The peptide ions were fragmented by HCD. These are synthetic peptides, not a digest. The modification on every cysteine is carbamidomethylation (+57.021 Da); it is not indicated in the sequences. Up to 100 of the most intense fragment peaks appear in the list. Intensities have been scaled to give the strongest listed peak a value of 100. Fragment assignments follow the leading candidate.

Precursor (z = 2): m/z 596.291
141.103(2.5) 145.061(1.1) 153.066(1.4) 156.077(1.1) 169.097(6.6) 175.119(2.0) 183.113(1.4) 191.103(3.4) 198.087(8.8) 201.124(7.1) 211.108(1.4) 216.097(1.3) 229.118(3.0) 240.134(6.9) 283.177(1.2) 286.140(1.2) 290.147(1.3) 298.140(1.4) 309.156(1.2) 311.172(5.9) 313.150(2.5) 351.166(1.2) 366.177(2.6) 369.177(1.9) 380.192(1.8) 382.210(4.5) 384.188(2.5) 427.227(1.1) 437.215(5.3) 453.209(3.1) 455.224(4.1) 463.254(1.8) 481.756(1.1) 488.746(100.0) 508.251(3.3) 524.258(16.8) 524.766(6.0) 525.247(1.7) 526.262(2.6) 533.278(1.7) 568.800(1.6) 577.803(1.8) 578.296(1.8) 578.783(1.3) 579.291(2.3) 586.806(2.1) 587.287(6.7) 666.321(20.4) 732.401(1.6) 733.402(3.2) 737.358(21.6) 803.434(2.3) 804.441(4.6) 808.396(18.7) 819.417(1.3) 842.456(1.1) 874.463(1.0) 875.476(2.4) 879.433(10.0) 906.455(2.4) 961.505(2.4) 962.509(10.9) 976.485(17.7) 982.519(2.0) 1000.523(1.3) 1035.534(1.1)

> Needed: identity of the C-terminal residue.
Arginine, written R.

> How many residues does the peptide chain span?
Residues: 13.

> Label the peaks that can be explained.
175.119 -> y1, 290.147 -> y2, 453.209 -> y3, 666.321 -> y6, 737.358 -> y7, 808.396 -> y8, 879.433 -> y9, 976.485 -> y10, 488.746 -> y10 2+, 145.061 -> b2, 216.097 -> b3, 313.150 -> b4, 384.188 -> b5, 455.224 -> b6, 526.262 -> b7, 198.087 -> b3-H2O, 366.177 -> b5-H2O, 437.215 -> b6-H2O, 508.251 -> b7-H2O, 579.291 -> b8-H2O, 427.227 -> a6, 587.287 -> p-H2O 2+, 141.103 -> int. AP-CO, 169.097 -> int. AP, 240.134 -> int. APA, 311.172 -> int. APAA, 382.210 -> int. PAAAA

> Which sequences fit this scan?
GSAPAAAAAAYDR
Match probability: 0.99

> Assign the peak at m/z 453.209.
Ion y3 is the peak at m/z 453.209: the last 3 residues (YDR), charge 1+.

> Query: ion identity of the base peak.
m/z 488.746, ion y10 2+, the last 10 residues (PAAAAAAYDR), charge 2+.